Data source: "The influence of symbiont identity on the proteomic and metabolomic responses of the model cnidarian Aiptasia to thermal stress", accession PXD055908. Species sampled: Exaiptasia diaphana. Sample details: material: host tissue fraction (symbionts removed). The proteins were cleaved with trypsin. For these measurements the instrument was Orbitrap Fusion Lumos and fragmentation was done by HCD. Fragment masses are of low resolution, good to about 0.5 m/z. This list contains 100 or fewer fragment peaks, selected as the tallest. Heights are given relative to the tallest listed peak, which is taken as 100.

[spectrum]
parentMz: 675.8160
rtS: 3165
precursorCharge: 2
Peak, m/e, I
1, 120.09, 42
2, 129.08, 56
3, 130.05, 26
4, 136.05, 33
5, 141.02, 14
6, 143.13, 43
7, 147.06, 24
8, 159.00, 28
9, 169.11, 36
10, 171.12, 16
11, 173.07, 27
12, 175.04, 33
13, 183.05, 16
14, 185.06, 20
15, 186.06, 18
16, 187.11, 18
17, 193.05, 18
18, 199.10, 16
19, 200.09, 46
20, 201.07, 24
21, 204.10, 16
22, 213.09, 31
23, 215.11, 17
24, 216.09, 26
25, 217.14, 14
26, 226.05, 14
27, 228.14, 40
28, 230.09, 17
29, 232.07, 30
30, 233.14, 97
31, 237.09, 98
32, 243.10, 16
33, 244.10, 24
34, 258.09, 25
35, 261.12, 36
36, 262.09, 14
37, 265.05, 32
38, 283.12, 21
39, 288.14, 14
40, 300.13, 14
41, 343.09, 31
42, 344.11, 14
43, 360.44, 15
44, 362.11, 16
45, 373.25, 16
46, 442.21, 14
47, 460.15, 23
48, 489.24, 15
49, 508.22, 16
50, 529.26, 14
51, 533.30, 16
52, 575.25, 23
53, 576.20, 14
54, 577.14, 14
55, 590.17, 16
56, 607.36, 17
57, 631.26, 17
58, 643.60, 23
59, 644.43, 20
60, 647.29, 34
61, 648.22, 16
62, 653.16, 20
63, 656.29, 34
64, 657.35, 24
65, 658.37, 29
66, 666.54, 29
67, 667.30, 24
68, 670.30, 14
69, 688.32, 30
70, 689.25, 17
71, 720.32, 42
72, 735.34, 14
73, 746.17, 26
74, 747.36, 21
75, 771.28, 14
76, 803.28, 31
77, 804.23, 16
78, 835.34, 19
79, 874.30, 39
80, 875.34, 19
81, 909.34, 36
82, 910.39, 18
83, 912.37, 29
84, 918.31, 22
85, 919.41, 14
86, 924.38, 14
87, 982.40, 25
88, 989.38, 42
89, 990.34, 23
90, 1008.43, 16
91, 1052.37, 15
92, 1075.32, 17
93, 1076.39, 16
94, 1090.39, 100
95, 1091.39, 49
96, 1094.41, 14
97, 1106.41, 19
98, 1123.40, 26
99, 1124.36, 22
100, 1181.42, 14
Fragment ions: 120.09 a1, 175.04 y1, 232.07 y2, 233.14 a2, 243.10 b2-H2O, 261.12 b2, 362.11 b3, 442.21 y4-H2O, 460.15 y4, 575.25 y5, 670.30 y6-H2O, 688.32 y6, 689.25 y6 iso1, 803.28 y7, 804.23 y7 iso1, 874.30 y8, 875.34 y8 iso1, 989.38 y9, 990.34 y9 iso1, 1090.39 y10, 1091.39 y10 iso1
ID: M(+15.99)ITDADIDLDGR [99%]
PTMs: oxidation on M1
Elemental formula: C54H91N15O23S
Share of listed intensity explained: 28%
Cleavages seen: 9 of 11
Observed mass: 1349.617 Da